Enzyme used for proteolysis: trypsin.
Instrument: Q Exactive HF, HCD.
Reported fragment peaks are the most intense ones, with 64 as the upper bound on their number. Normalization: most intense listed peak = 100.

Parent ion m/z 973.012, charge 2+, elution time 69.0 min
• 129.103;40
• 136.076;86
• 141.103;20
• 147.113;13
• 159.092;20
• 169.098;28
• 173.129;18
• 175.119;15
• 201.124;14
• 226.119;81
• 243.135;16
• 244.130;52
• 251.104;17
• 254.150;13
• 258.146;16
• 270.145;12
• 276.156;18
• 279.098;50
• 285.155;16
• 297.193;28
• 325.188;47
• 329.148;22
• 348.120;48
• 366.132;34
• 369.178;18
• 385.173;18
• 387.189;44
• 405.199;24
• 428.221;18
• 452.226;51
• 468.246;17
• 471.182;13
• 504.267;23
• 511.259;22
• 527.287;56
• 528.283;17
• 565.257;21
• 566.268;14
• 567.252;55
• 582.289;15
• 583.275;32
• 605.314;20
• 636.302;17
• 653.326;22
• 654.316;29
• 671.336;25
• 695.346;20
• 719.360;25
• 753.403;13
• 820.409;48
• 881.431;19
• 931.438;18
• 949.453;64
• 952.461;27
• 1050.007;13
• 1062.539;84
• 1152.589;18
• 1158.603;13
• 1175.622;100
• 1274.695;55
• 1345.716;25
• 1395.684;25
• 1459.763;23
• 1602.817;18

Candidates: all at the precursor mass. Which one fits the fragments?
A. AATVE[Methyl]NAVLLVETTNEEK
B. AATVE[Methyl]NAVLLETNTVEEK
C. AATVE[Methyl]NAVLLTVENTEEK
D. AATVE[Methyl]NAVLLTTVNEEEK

Answer: B (AATVE[Methyl]NAVLLETNTVEEK).

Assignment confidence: fairly high
Peak assignments: y_1 (147.113), y_2 (276.156), y_3 (405.199), y_4 (504.267), y_5 (605.314), y_6 (719.360), y_7 (820.409), y_8 (949.453), y_9 (1062.539), y_10 (1175.622), y_11 (1274.695), y_12 (1345.716), y_13 (1459.763), y_14 (1602.817), b_3 (244.130), b_7 (671.336), y_1-H2O (129.103), y_2-H2O (258.146), y_3-H2O (387.189), y_8-H2O (931.438), y_10-NH3 (1158.603), b_3-H2O (226.119), b_4-H2O (325.188), b_5-H2O (468.246), b_6-H2O (582.289), b_6-NH3 (583.275), b_7-H2O (653.326), b_7-NH3 (654.316), int(TV-CO) (173.129), int(TV) (201.124), int(VE[Methyl]) (243.135), int(NAV) (285.155), int(E[Methyl]NA) (329.148)